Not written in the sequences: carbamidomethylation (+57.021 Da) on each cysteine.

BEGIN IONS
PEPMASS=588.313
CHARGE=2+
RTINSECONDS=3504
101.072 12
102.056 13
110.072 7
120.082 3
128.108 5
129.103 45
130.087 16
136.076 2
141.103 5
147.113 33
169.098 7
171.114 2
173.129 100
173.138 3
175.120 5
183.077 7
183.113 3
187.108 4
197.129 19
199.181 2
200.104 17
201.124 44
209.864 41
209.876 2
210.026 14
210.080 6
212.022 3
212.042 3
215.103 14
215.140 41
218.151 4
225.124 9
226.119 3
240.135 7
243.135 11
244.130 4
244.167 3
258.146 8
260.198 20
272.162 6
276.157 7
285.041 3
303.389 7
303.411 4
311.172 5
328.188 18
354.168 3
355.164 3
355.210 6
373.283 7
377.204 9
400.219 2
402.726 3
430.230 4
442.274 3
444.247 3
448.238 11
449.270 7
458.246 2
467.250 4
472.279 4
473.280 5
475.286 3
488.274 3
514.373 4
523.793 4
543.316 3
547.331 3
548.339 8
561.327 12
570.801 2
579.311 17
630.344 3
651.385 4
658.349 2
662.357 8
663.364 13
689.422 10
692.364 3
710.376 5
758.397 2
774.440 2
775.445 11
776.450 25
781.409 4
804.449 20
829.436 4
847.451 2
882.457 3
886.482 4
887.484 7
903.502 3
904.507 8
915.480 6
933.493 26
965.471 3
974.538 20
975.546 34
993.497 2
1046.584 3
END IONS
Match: ELEDKLATEK
Confidence: very high
Modified residues: none
Calculated mass: 1174.6081 Da
Intensity explained: 35%
Protein: MICOS complex subunit Mic60 (Mitofilin, P91928)
Residues: 500-509
Measured neutral mass: 1174.611 Da
Annotation:
- 102.056: a1
- 129.103: y1-H2O
- 130.087: y1-NH3
- 147.113: y1
- 215.140: a2
- 225.124: b2-H2O
- 243.135: b2
- 258.146: y2-H2O
- 272.162: y5-H2O++
- 276.157: y2
- 354.168: b3-H2O
- 377.204: y3
- 400.219: b7++
- 402.726: y7++
- 430.230: y4-H2O
- 448.238: y4
- 458.246: y8-H2O++
- 467.250: y8++
- 523.793: y9++
- 543.316: y5-H2O
- 561.327: y5
- 579.311: p-H2O++
- 689.422: y6
- 710.376: b6-H2O
- 781.409: b7-H2O
- 804.449: y7
- 882.457: b8-H2O
- 915.480: y8-H2O
- 933.493: y8
- 1046.584: y9

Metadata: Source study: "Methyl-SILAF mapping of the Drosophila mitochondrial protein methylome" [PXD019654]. Sample source (organism): Drosophila melanogaster. Proteins were subjected to digestion with trypsin. Fragmentation was carried out by HCD.